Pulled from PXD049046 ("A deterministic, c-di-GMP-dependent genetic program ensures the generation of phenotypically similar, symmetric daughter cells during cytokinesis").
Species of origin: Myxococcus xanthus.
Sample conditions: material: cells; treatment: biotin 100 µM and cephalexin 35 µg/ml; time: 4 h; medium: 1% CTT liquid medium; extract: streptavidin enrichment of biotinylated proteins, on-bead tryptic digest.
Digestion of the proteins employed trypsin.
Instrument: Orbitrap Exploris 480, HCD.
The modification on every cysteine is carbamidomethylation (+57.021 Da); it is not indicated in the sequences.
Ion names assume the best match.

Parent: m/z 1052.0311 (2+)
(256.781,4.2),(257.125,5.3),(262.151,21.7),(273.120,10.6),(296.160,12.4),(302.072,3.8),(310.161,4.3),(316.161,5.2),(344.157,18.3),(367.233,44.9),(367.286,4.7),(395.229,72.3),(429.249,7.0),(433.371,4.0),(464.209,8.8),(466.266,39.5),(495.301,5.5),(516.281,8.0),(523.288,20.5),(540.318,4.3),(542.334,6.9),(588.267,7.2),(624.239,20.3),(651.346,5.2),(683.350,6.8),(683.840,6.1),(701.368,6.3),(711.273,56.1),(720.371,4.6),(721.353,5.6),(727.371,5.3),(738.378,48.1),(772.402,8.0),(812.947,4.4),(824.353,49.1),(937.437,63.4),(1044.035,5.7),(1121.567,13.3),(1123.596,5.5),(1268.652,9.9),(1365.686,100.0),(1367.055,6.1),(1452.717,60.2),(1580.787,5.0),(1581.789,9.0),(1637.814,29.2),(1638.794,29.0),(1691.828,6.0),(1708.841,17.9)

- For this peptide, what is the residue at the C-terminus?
  Arginine, written R.

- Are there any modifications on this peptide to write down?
  Yes. The peptide carries the following: cyclisation to pyroglutamate on the N-terminus.

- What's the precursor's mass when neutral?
  From (m/z − 1.00728) × 2 we get 2102.048 Da.

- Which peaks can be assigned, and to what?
  257.125 -> AGQ internal | 262.151 -> y2 | 273.120 -> GQS internal | 296.160 -> b3 | 344.157 -> AGQS internal | 367.233 -> a4 | 395.229 -> b4 | 429.249 -> PFAI internal | 464.209 -> y4 | 466.266 -> b5 | 523.288 -> b6 | 542.334 -> PFAII internal | 624.239 -> y5 | 651.346 -> b7 | 683.350 -> y12++ | 711.273 -> y6 | 720.371 -> b8-H2O | 721.353 -> b8-NH3 | 738.378 -> b8 | 824.353 -> y7 | 937.437 -> y8 | 1121.567 -> y10 | 1365.686 -> y12 | 1452.717 -> y13 | 1580.787 -> y14 | 1581.789 -> y14 13C | 1637.814 -> y15 | 1691.828 -> y16-NH3 | 1708.841 -> y16

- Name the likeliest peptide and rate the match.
  #1 [Gln->pyro-Glu]-QALVAGQSPFAIILSCSDSR [0.99]

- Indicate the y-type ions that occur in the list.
  y2, y4, y5, y6, y7, y8, y10, y12, y13, y14, y15 and y16.